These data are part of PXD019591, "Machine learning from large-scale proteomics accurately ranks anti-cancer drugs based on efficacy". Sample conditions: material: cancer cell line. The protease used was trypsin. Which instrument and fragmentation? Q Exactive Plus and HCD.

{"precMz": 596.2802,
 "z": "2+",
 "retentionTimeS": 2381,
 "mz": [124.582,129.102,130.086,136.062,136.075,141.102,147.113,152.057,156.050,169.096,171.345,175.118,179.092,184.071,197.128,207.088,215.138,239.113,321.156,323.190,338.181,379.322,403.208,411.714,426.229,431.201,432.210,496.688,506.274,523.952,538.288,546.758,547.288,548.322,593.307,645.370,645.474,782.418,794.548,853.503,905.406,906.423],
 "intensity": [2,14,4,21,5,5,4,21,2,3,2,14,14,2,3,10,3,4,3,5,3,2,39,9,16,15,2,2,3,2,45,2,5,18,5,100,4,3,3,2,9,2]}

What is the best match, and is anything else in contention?
1. ELS[+79.9663]HPPLYR (confidence 99%)

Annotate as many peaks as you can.
y1 175.118
y2 338.181
y4 548.322
y5 645.370
y5²⁺ 323.190
y6 782.418
y2-NH3 321.156
y7-H3PO4²⁺ 426.229
a2 215.138
p-H3PO4²⁺ 547.288
Imm-Y 136.075